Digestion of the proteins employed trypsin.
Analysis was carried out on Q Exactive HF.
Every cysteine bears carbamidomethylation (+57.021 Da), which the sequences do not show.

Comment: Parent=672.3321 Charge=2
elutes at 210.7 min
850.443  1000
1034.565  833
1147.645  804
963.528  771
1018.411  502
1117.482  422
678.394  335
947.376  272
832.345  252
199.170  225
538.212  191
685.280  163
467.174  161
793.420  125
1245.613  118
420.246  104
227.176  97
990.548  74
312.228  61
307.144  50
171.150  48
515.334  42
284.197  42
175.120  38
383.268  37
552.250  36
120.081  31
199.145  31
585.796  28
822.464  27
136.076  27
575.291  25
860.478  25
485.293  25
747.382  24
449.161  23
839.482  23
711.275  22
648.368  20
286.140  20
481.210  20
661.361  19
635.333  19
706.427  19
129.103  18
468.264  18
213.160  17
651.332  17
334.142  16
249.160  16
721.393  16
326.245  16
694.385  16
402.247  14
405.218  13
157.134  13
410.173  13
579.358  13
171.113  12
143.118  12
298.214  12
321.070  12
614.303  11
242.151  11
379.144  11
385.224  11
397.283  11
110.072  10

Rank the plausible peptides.
#1 LLVADFFACCK (99%)

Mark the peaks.
m/z 120.081: immonium F
m/z 129.103: y1-H2O
m/z 227.176: b2
m/z 284.197: int. LVA
m/z 286.140: int. VAD
m/z 307.144: y2
m/z 326.245: b3
m/z 334.142: int. ADF
m/z 379.144: int. FAC
m/z 397.283: b4
m/z 410.173: int. DFF
m/z 449.161: y3-H2O
m/z 467.174: y3
m/z 481.210: int. ADFF
m/z 538.212: y4
m/z 685.280: y5
m/z 832.345: y6
m/z 947.376: y7
m/z 1018.411: y8
m/z 1117.482: y9

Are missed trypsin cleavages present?
No, none.

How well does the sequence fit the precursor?
The deviation from the calculated m/z of 672.3280 is +6.2 ppm.

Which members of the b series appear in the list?
b2, b3 and b4.